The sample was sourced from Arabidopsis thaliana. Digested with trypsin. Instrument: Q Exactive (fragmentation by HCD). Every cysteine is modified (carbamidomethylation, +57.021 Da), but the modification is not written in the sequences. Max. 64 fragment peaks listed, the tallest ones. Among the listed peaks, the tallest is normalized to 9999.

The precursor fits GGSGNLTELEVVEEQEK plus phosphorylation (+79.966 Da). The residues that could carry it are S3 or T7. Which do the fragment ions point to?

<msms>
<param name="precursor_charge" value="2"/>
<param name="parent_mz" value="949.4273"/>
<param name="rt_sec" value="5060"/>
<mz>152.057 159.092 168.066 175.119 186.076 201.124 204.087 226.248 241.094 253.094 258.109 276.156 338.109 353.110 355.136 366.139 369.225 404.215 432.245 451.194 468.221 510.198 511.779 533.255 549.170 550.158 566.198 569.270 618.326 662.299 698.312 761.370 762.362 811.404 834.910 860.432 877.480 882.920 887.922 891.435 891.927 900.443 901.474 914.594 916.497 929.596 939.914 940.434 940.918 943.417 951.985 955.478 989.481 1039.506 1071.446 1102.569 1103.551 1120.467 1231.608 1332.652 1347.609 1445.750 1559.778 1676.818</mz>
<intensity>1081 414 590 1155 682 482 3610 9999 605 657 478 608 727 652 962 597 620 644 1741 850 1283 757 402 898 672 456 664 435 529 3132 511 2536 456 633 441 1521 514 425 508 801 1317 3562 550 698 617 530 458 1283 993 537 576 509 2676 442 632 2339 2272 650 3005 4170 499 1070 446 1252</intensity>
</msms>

Supporting ion data: b6+ at 566.198, y11+ at 1332.652 and y12+ at 1445.750. Fit: S3, not T7. Assigned site S3: GGS(ph)GNLTELEVVEEQEK.

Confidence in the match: firm, 99%
Labelled peaks: y2+ = 276.156, y3+ = 404.215, y4+ = 533.255, y5+ = 662.299, y6+ = 761.370, y7+ = 860.432, y8+ = 989.481, y9+ = 1102.569, y10+ = 1231.608, y11+ = 1332.652, y12+ = 1445.750, y13+ = 1559.778, b6+ = 566.198, b4-H3PO4+ = 241.094, b5-H3PO4+ = 355.136, b6-H3PO4+ = 468.221, b6-NH3+ = 549.170, b7-H3PO4+ = 569.270, b8-H3PO4+ = 698.312, b9-H3PO4+ = 811.404, b11-H3PO4+ = 1039.506, b11-NH3+ = 1120.467, p-H3PO4++ = 900.443, p-NH3++ = 940.918, int. EQ = 258.109